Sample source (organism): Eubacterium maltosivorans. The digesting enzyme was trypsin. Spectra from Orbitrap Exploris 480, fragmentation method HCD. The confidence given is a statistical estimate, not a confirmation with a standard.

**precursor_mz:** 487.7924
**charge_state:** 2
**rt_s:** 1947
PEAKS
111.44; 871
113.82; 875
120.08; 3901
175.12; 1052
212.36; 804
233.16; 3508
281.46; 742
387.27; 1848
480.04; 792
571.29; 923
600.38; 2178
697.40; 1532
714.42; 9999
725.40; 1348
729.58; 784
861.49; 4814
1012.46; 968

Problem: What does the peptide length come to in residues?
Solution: A total of 8 residues.

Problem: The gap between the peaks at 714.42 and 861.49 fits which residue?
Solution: The gap equals 147.07 and corresponds to phenylalanine (F), which has a residue mass of 147.07.

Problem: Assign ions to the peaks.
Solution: [(175.12, "y1 +R"), (387.27, "y3 +LV"), (600.38, "y5 +NV"), (714.42, "y6 +N"), (861.49, "y7 +F"), (697.40, "y6-NH3"), (571.29, "b5-NH3"), (233.16, "a2"), (120.08, "imm(F)")]

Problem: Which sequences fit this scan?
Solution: IFNNVLVR
Match probability: 99%

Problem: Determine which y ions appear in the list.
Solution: y1, y3, y5, y6 and y7.